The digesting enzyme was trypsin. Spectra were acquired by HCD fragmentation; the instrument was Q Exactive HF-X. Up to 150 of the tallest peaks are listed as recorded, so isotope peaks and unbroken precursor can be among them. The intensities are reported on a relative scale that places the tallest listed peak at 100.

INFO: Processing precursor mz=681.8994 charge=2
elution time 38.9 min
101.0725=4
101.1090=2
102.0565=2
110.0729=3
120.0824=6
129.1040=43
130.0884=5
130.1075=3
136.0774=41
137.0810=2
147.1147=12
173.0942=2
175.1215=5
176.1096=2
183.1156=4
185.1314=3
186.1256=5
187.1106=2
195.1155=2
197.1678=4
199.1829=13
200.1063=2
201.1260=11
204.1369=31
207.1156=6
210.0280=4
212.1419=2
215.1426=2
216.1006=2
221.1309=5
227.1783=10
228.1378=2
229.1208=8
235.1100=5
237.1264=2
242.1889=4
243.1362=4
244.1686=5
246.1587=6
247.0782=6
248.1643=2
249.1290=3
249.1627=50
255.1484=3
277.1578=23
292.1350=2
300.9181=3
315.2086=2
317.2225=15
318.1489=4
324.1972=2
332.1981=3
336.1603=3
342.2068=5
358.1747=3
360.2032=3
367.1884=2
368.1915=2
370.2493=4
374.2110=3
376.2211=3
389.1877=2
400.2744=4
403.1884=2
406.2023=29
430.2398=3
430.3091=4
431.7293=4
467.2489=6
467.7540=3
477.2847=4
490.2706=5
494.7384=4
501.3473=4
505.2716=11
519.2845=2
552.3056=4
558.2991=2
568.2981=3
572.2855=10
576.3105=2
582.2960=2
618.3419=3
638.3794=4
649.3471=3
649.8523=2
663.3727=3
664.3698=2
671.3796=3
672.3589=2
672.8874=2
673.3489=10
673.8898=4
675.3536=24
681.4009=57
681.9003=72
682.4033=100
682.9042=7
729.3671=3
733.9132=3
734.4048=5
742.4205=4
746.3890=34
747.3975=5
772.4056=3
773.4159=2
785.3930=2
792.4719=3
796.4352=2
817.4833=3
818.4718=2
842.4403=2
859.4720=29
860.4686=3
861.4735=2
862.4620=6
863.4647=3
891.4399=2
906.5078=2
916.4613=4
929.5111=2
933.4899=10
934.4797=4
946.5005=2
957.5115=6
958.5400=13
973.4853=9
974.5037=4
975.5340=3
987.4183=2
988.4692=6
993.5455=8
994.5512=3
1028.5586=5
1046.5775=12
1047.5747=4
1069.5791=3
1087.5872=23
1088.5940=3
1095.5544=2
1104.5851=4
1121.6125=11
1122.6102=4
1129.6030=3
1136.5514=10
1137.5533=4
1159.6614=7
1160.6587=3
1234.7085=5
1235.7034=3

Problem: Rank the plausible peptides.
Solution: KIQSNYQALIGK
Reliability: very strong
Other candidates: none

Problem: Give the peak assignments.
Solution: 682.4033: parent++ isotope | 681.9003: parent++ | 129.1040: y1-H2O | 136.0774: imm. Y | 204.1369: y2 | 317.2225: y3 | 147.1147: y1 | 1046.5775: b9 | 1121.6125: y10 | 933.4899: b8 | 993.5455: y9 | 1159.6614: b10 | 682.9042: parent++ 2nd isotope | 467.2489: b8++ | 186.1256: y2-H2O | 1028.5586: b9-H2O | 130.0884: y1-NH3 | 242.1889: b2 | 430.3091: y4 | 1122.6102: y10 isotope | 1047.5747: b9 isotope | 1104.5851: y10-NH3 | 916.4613: b8-NH3 | 101.0725: imm. Q | 552.3056: y10-H2O++ | 431.7293: b7++ | 501.3473: y5 | 370.2493: b3 | 994.5512: y9 isotope | 1160.6587: b10 isotope | 792.4719: y7 | 975.5340: y9-H2O | 130.1075: y1-H2O isotope | 467.7540: b8++ isotope | 101.1090: a1 | 187.1106: y2-NH3 | 315.2086: y6++ | 906.5078: y8 | 137.0810: imm. Y isotope | 672.8874: parent-H2O++
Likely also present: YIEVIAGQNQTK/2 at m/z 682.37, with 248.1643: y2 | 277.1578: b2 | 376.2211: y3 | 406.2023: b3 | 490.2706: y4 | 505.2716: b4 | 675.3536: y6 | 746.3890: y7 | 859.4720: y8 | 958.5400: y9 | 1087.5872: y10